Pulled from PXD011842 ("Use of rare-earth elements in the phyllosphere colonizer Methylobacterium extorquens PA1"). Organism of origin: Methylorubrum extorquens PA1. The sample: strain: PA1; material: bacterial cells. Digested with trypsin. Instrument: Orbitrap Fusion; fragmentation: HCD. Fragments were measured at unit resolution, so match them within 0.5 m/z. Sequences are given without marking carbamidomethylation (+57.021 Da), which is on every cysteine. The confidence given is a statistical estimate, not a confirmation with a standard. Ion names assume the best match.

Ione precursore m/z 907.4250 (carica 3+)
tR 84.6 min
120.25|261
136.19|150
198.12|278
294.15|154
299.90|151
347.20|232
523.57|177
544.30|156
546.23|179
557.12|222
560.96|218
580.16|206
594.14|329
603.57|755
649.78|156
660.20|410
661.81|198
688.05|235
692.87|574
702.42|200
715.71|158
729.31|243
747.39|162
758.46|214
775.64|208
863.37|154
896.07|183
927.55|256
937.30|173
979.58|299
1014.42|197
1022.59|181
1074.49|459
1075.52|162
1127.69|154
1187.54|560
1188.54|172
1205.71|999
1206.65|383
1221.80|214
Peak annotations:
120.25	imm(F)
347.20	y3
594.14	b11 2+
603.57	y11 2+
660.20	y12 2+ or y6
692.87	b13-H2O 2+
775.64	y7
927.55	b9
979.58	y9
1074.49	b10
1075.52	b10 isotope
1187.54	b11 or b22 2+
1205.71	y11
1206.65	y11 isotope
Sequence: AAEAAHCTDFIQSLPEGFDTIVGDR
Chance of being right: 90%
Mods: only the fixed ones | Formula: C117H178N32O41S | Calculated mass: 2719.2548 Da | Mass error: -0.6 ppm | Matched intensity: 55% | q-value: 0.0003 | Neutral mass: 2719.253 Da | Residues whose order the peaks leave open: A1-D9, Q12-L14, P15-E16, G17-F18, D19-V22, G23-R25